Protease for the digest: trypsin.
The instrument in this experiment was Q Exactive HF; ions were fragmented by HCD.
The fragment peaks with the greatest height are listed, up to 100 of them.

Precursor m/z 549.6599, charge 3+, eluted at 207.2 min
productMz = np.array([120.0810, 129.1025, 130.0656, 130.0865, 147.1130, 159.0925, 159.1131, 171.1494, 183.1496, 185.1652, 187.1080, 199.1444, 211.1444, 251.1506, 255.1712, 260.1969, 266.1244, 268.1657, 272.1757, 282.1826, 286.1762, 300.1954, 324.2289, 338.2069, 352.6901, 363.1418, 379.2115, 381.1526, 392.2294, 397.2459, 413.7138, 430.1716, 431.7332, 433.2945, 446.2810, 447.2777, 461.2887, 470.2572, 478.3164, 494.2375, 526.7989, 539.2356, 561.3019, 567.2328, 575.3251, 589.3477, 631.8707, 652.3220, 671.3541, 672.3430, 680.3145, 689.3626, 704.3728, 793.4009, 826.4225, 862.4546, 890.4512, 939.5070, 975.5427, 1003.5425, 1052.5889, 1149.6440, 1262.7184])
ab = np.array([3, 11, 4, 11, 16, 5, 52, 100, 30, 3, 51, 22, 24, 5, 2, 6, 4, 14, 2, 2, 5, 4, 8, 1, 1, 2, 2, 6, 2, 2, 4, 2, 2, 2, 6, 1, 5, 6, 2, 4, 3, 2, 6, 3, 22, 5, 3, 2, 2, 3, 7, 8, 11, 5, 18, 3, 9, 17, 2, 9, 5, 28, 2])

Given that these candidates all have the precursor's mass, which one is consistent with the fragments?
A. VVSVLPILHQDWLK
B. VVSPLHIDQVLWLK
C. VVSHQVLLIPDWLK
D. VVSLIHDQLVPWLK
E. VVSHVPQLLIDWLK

Answer: A (VVSVLPILHQDWLK). Matched ions (b and y): 17 for A, 5 for B, 6 for C, 5 for D and 6 for E.

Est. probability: 0.99
Ions assigned: y1-H2O = 129.1025; y1-NH3 = 130.0865; y1 = 147.1130; immonium W = 159.0925; internal-VS-CO = 159.1131; a2 = 171.1494; internal-LP-CO = 183.1496; internal-VS = 187.1080; b2 = 199.1444; internal-LP = 211.1444; internal-LH = 251.1506; y2 = 260.1969; internal-HQ = 266.1244; b3-H2O = 268.1657; b3 = 286.1762; internal-LPI = 324.2289; internal-LHQ = 379.2115; internal-HQD = 381.1526; internal-SVLP = 397.2459; y6++ = 413.7138; internal-QDW = 430.1716; y3 = 446.2810; internal-PILH = 461.2887; y7++ = 470.2572; internal-LHQD = 494.2375; y8++ = 526.7989; y4 = 561.3019; internal-HQDW = 567.2328; y9++ = 575.3251; internal-PILHQ = 589.3477; y10++ = 631.8707; y5-H2O = 671.3541; y5-NH3 = 672.3430; y5 = 689.3626; internal-PILHQD = 704.3728; y6 = 826.4225; y7 = 939.5070; y8 = 1052.5889; y9 = 1149.6440; y10 = 1262.7184